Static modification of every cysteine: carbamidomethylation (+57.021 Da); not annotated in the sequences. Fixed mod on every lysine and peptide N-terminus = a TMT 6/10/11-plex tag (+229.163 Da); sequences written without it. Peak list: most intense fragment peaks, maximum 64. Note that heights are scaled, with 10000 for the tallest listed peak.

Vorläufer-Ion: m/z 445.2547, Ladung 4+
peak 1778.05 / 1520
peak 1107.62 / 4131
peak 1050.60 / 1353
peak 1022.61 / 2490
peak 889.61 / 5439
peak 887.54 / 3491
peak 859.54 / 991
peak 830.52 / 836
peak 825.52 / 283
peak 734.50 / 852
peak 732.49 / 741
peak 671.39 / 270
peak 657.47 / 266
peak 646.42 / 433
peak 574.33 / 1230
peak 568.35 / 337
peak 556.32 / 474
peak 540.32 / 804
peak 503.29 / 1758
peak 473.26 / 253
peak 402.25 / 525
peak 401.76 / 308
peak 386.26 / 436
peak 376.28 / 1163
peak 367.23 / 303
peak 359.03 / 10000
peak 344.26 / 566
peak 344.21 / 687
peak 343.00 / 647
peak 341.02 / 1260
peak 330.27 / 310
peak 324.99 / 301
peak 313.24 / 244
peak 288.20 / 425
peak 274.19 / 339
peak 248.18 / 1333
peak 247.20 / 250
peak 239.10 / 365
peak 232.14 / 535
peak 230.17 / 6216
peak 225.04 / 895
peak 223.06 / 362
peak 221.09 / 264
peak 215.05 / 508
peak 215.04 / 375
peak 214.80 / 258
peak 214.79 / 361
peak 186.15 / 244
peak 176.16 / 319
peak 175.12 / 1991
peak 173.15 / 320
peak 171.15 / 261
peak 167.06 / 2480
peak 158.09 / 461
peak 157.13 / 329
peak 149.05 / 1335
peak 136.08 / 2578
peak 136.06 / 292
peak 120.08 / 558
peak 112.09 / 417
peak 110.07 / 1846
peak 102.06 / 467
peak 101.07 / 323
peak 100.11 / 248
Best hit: NEKGYGPATQVR
P(correct): 99%
PTMs: only the fixed ones; Molecular formula: C72[13C]8H130N20[15N]2O23; Calculated mass: 1776.9888 Da; Precursor mass error: +0.5 ppm; Share of listed intensity explained: 44%; Backbone bonds with an ion: 11 of 11; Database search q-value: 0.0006; Order not shown by the fragments: none
Matched peaks: 175.12 is y1, 274.19 is y2, 402.25 is y3, 503.29 is y4, 574.33 is y5, 671.39 is y6, 344.21 is b1, 473.26 is b2, 830.52 is b3, 887.54 is b4, 1050.60 is b5, 1107.62 is b6, 158.09 is y1-NH3, 556.32 is y5-H2O, 859.54 is a4, 1022.61 is a5, 101.07 is imm(Q), 102.06 is imm(E), 112.09 is imm(R-NH3), 136.08 is imm(Y), 230.17 is whole tag

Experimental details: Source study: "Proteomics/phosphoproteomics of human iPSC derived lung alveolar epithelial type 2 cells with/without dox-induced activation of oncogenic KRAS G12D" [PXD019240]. Derived from Homo sapiens. Sample conditions: strain: iPSC line with NKX2-1 GFP and SFTPC tdTomato reporters; material: iPSC-derived alveolar epithelial type 2 cells; genotype: doxycycline-inducible KRAS G12D in AAVS1; extract: whole proteome; tmt mix: doxycycline vs vehicle. enzyme=trypsin. Spectrometer: Q Exactive HF-X. Multiply charged fragments may be listed at their singly charged m/z, since the data were charge-deconvoluted.